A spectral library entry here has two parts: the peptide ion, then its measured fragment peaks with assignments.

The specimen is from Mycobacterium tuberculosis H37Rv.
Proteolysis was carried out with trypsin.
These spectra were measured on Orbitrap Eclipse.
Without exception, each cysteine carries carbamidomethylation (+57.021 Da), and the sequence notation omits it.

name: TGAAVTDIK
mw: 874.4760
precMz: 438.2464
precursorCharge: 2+
peaks:
  120.081: 54
  129.066: 10
  129.102: 14  # y1-H2O
  130.086: 13  # y1-NH3
  131.081: 58  # a2
  143.118: 12
  147.113: 28  # y1
  159.076: 100  # b2
  173.128: 48
  175.119: 35
  181.097: 24
  181.656: 9
  183.077: 9
  185.092: 11
  185.165: 34
  197.128: 13
  200.103: 18  # internal GAA
  201.125: 11
  209.093: 21
  211.144: 16
  212.103: 10  # b3-H2O
  215.140: 14
  230.114: 45  # b3
  231.114: 14  # b3 isotope
  235.108: 9
  255.146: 17
  260.197: 61  # y2
  272.172: 46
  287.059: 10
  301.151: 13  # b4
  316.151: 13  # internal VTD
  330.192: 37
  341.182: 11
  375.225: 13  # y3
  379.178: 15
  387.189: 19  # internal AVTD
  402.247: 17
  416.226: 14
  427.246: 13
  430.191: 16
  432.260: 14
  458.233: 12
  475.263: 25
  476.272: 51  # y4
  486.268: 36
  502.263: 14
  503.269: 16
  515.331: 10
  562.280: 16
  575.341: 40  # y5
  604.307: 37
  615.316: 13
  633.335: 15
  646.380: 43  # y6
  659.358: 26
  662.292: 24
  663.298: 60
  675.365: 10
  676.370: 59
  717.406: 40
  730.345: 13
  774.440: 28  # y8
  776.389: 14
  777.372: 9
How sure: confident